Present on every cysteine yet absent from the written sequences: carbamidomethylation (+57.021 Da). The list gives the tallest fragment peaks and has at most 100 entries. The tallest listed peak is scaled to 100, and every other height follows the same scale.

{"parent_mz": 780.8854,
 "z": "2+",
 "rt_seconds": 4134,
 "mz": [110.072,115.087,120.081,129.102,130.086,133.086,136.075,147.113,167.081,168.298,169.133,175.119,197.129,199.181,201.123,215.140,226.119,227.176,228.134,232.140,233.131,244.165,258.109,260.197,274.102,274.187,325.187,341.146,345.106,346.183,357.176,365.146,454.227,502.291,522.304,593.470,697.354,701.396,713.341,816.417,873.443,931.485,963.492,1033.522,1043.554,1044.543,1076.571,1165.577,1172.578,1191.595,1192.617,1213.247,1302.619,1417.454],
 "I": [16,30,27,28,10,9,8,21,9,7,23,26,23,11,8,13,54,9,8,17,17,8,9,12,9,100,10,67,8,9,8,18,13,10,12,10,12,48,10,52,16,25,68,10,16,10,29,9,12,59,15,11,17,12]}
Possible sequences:
1) GSPQDLFDAQLDVR 99%
Chemical formula: C67H105N19O24 | Calculated mass: 1559.7580 Da | Error: -1.1 ppm | Matched intensity: 53% | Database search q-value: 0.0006 | Observed mass: 1559.756 Da | Order taken from the database: G1-Q4, A9-Q10
Matched peaks:
120.081: imm F
175.119: y_1+
226.119: PQ internal
274.187: y_2+
341.146: PQD internal
357.176: QDL internal
454.227: PQDL internal
502.291: y_4+
701.396: y_6+
816.417: y_7+
963.492: y_8+
1076.571: y_9+
1172.578: b_11+
1191.595: y_10+
1302.619: y_11-NH3+

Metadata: Peptides were generated by digestion with trypsin. Run on Q Exactive, fragmented with HCD.